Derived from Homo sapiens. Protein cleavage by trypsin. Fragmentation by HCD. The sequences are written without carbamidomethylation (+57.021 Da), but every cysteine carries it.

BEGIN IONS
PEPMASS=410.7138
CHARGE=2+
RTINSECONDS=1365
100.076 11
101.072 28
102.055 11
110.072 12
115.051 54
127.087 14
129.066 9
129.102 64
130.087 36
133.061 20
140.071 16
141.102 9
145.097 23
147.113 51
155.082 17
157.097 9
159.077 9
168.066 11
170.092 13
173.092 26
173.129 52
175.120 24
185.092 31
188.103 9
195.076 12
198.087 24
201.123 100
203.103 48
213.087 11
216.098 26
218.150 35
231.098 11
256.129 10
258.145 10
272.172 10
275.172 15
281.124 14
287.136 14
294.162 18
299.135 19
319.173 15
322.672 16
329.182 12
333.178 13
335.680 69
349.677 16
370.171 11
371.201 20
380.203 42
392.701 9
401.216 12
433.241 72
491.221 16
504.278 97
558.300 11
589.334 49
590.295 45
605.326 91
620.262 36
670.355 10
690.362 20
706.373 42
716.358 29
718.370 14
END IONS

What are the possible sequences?
  [Carbamyl]-ATTASQAK [almost certain]

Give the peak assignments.
m/z 101.072: imm Q
m/z 115.051: b1
m/z 129.102: y1-H2O
m/z 130.087: y1-NH3
m/z 145.097: int. TA-CO
m/z 147.113: y1
m/z 155.082: int. TA-H2O
m/z 159.077: int. AS
m/z 173.092: int. TA
m/z 185.092: int. TT-H2O
m/z 188.103: a2
m/z 198.087: b2-H2O
m/z 201.123: y2-NH3
m/z 203.103: int. TT
m/z 216.098: b2
m/z 218.150: y2
m/z 287.136: int. ASQ
m/z 294.162: y6-H2O^2
m/z 299.135: b3-H2O
m/z 329.182: y3-NH3
m/z 370.171: b4-H2O
m/z 433.241: y4
m/z 504.278: y5
m/z 605.326: y6
m/z 706.373: y7

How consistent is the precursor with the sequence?
Since the calculated m/z is 410.7116, the error works out to +5.4 ppm.